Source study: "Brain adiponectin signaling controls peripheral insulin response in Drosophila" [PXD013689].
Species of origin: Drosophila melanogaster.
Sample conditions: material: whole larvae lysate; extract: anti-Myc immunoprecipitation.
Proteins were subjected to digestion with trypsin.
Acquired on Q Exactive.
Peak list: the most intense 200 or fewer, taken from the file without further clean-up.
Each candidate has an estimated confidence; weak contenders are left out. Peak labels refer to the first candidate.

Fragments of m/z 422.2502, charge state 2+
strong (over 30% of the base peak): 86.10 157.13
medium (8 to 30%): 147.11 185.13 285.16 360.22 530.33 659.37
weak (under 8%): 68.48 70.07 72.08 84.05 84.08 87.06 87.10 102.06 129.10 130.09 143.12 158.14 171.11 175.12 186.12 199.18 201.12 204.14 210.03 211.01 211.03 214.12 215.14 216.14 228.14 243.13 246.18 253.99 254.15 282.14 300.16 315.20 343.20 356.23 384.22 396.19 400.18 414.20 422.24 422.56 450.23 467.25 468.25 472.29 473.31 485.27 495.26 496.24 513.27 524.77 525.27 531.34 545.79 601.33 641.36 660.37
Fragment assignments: 147.11 is y1; 246.18 is y2; 360.22 is y3; 473.31 is y4; 530.33 is y5; 659.37 is y6; 185.13 is b2; 129.10 is y1-H2O; 130.09 is y1-NH3; 343.20 is y3-NH3; 641.36 is y6-H2O; 157.13 is a2; 143.12 is int(GI-CO); 171.11 is int(GI); 186.12 is int(NV-CO); 214.12 is int(NV); 215.14 is int(LE-CO); 228.14 is int(IN); 243.13 is int(LE); 282.14 is int(LEG-H2O); 285.16 is int(GIN); 300.16 is int(LEG); 384.22 is int(GINV); 414.20 is int(EGIN); 72.08 is immonium V; 84.05 is immonium E-H2O; 84.08 is immonium K-NH3; 86.10 is immonium L/I; 87.06 is immonium N; 102.06 is immonium E; 87.10 is immonium L/I iso1; 158.14 is a2 iso1; 531.34 is y5 iso1; 660.37 is y6 iso1
Likeliest peptide: ALEGINVK
Probability correct: 99%
Modified residues: none | Monoisotopic mass: 842.4862 Da | Cleavages seen: 6 of 7 | Protein's organism: Drosophila melanogaster | Neutral mass: 842.486 Da | Residues whose order the peaks leave open: A1-L2